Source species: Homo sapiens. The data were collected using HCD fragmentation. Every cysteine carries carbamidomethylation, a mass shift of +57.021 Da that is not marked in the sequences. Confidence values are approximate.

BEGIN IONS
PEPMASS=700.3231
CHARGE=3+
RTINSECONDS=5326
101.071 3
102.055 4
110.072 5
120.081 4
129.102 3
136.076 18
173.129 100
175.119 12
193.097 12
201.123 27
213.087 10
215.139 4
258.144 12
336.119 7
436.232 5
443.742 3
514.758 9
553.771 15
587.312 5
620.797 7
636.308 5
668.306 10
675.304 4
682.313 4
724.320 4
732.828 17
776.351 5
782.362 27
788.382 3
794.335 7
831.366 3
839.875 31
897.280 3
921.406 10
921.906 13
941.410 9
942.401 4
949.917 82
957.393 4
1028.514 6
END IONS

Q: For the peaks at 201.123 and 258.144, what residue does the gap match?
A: The residue matching the gap of 57.021 is glycine (G), residue mass 57.021.

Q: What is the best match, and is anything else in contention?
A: SLGYDVENDRQGEAEFNR
Assignment confidence: 99%

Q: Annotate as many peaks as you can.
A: a2 at 173.129 | y16(2+) at 949.917 | y14(2+) at 839.875 | y13(2+) at 782.362 | b2 at 201.123 | imm Y at 136.076 | y12(2+) at 732.828 | y9(2+) at 553.771 | y15(2+) 13C at 921.906 | b3 at 258.144 | y1 at 175.119 | y11(2+) at 668.306 | y15(2+) at 921.406 | y16-NH3(2+) at 941.410 | GYD internal at 336.119 | y5 at 636.308 | y3 at 436.232 | y12-NH3(2+) at 724.320 | imm E at 102.055 | imm F at 120.081 | imm Q at 101.071 | y14-NH3(2+) at 831.366

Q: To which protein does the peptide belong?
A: Alpha-actinin-4 (ACTN4, O43707), residues 796 to 813.

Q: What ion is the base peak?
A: At m/z 173.129 the ion is a2, which denotes the first 2 residues (SL), charge 1+, minus CO.